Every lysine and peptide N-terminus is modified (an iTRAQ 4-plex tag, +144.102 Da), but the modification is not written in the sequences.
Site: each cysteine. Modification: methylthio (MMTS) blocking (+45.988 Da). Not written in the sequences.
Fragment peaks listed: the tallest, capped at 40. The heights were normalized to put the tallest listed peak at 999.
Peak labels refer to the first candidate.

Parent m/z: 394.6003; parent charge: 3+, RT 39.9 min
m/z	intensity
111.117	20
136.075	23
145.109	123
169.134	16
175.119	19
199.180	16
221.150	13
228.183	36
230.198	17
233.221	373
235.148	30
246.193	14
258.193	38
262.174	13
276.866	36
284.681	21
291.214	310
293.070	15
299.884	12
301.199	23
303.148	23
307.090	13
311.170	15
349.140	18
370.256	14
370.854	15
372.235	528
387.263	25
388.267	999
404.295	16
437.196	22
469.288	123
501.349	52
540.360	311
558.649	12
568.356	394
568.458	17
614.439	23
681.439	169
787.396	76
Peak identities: 145.109 (tag ion), 230.198 (a1), 258.193 (b1), 291.214 (y1), 311.170 (internal-NPV), 370.256 (y2-H2O), 372.235 (b2), 388.267 (y2), 469.288 (b3), 501.349 (y3), 540.360 (a4), 568.356 (b4), 614.439 (y4), 681.439 (b5)
Best match: INPVLLPK (99%)
Intensity explained: 77%; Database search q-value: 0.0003

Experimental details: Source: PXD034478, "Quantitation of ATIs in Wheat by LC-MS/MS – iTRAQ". Species listed for the study: Triticum aestivum and Triticum turgidum subsp. durum. Amylase/trypsin inhibitors (ATIs) were silenced in common wheat (Bobwhite, by RNAi) and durum wheat (Svevo, by CRISPR-Cas9 editing), and controls and silenced lines were compared by several LC-MS/MS quantitation approaches. In this iTRAQ dataset each durum or common wheat repetition combined the control cultivar (two channels) and one silenced line (two channels) in a 4-plex, fractionated into 12 high-pH fractions. Conditions of this sample: material: wholemeal flour (grain); extract: total extractable protein (50% 1-propanol, Tris-HCl, DTT), tryptic peptides; itraq mix: control cultivar (114, 116) and ATI-silenced line (115, 117). The protein sample was treated with trypsin for digestion. The mass spectrometer was Q Exactive HF.